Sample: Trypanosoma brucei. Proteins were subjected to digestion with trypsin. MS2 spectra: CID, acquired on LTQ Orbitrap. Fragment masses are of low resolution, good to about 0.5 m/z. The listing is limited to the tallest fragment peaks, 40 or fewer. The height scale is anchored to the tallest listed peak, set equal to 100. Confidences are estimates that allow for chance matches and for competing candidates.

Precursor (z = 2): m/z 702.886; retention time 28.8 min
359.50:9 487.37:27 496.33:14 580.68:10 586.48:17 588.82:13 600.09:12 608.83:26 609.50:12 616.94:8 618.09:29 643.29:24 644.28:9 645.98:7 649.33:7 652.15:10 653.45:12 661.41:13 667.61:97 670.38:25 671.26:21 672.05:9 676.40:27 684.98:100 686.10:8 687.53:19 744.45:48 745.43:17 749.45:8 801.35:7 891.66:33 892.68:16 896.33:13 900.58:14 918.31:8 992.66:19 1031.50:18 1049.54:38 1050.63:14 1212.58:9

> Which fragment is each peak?
487.37: y4, 586.48: y5, 687.53: y6, 744.45: y7, 891.66: y8, 992.66: y9, 1049.54: y10, 618.09: y12++, 653.45: y13++, 661.41: b7, 670.38: y6-NH3, 496.33: b6-H2O, 801.35: b9-H2O, 900.58: b10-H2O, 745.43: y7 iso1, 892.68: y8 iso1, 1050.63: y10 iso1

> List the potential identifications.
VAGQGTFGTVQLAR
Confidence in the match: high

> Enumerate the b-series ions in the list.
b7.

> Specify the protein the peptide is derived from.
Glycogen synthase kinase 3 (GSK3, Q388M1), residues 25 to 38.